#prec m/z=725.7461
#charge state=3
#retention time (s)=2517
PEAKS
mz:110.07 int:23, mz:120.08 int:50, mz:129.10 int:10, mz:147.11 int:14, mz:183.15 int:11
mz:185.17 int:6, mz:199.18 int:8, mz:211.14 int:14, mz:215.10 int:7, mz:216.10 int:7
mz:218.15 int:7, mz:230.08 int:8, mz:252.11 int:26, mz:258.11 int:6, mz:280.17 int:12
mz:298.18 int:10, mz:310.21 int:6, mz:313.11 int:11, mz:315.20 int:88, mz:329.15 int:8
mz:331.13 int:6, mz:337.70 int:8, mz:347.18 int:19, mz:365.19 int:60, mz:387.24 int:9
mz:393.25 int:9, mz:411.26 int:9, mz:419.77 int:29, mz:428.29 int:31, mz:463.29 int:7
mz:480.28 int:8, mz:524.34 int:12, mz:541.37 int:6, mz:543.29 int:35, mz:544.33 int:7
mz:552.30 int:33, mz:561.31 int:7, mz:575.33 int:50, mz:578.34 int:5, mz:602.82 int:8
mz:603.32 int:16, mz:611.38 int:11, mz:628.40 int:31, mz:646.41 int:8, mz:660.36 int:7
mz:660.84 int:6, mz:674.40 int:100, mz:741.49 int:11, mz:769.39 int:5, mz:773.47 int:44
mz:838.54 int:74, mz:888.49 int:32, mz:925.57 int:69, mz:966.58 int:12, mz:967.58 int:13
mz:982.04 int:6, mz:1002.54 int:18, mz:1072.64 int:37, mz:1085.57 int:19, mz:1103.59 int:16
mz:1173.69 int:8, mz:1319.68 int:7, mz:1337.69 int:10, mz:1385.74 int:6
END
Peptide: HNIPLVVDNTFSPLSILPAK
Assignment confidence: 0.99
Modified residues: none
Chemical formula: C101H163N25O28
Precursor mass error: +3.0 ppm
Explained intensity: 89%
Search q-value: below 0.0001
Taxon: Cellulophaga lytica
Precursor neutral mass: 2174.216 Da
Order not fixed by the main ion series: H1-N2, P4-L5
Fragment annotation: 110.07 [imm(H)], 120.08 [imm(F)], 129.10 [y1-H2O], 147.11 [y1], 183.15 [int. IP-CO], 211.14 [int. IP], 215.10 [int. VD], 216.10 [int. NT], 218.15 [y2], 230.08 [int. DN], 252.11 [b2], 298.18 [y3-NH3], 310.21 [int. PLV], 313.11 [int. DNT-H2O], 315.20 [y3], 329.15 [int. VDN], 331.13 [int. DNT], 337.70 [b6++], 347.18 [b3-H2O], 365.19 [b3], 387.24 [b7++], 411.26 [y4-NH3], 419.77 [y8++], 428.29 [y4], 463.29 [y9++], 524.34 [y5-NH3], 541.37 [y5], 543.29 [b10-H2O++], 552.30 [b10++], 575.33 [b5], 578.34 [y11-H2O++], 611.38 [y6-NH3], 628.40 [y6], 660.84 [b12-NH3++], 674.40 [b6], 741.49 [y7], 773.47 [b7], 838.54 [y8], 888.49 [b8], 925.57 [y9], 1002.54 [b9], 1072.64 [y10], 1085.57 [b10-H2O], 1103.59 [b10], 1173.69 [y11], 1319.68 [b12-H2O], 1337.69 [b12]

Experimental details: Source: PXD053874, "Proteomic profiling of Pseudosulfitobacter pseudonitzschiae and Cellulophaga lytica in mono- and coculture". Organisms in this study: Cellulophaga lytica and Pseudosulfitobacter pseudonitzschiae. Sample details: material: cells from agar colonies; medium: RMAR agar (1.2% agar). Digest: trypsin. The mass spectrometer used was Orbitrap Exploris 480, with HCD as the fragmentation method.